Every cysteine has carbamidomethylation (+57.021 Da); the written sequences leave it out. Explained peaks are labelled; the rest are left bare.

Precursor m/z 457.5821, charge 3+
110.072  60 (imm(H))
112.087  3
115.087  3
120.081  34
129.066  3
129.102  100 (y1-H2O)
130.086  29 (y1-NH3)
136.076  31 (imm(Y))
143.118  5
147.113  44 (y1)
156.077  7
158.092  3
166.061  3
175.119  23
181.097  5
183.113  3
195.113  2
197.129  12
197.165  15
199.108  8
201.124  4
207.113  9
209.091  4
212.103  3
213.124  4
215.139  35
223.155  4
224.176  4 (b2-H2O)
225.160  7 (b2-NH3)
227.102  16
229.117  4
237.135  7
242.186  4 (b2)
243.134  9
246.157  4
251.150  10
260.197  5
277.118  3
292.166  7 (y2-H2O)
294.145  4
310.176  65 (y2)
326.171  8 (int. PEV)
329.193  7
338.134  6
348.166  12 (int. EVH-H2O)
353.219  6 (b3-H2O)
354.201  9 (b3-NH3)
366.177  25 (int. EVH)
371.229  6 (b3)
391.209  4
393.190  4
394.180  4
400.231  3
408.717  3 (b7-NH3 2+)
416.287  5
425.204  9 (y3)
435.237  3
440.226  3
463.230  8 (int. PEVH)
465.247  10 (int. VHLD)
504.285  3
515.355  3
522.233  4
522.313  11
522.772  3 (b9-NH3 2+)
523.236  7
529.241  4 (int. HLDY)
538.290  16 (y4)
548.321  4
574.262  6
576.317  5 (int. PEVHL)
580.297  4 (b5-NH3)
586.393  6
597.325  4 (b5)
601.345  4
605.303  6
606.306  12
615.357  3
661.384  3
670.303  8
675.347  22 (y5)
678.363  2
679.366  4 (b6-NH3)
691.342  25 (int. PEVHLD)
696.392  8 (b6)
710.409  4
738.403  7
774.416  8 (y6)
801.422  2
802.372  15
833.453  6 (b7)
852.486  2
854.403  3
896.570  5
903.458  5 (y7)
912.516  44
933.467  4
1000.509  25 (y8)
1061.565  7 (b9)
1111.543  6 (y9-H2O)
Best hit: KLEPEVHLDYK
Confidence: almost certain
Next best: n/a
Modified residues: none | Chemical formula: C63H99N15O19 | Theoretical neutral mass: 1369.7242 Da | Intensity explained: 56% | Observed mass: 1369.724 Da | Order taken from the database: K1-L2

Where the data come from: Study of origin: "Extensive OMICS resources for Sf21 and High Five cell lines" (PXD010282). Species in the dataset: Spodoptera frugiperda and Trichoplusia ni. Conditions of this sample: strain: Sf21; material: cells; extract: tryptic peptides, high pH reversed-phase prefractionated; method: MaxQuant Andromeda peak list, HCD FTMS. Digestion: trypsin. Multiply charged fragments may be listed at their singly charged m/z, since the data were charge-deconvoluted.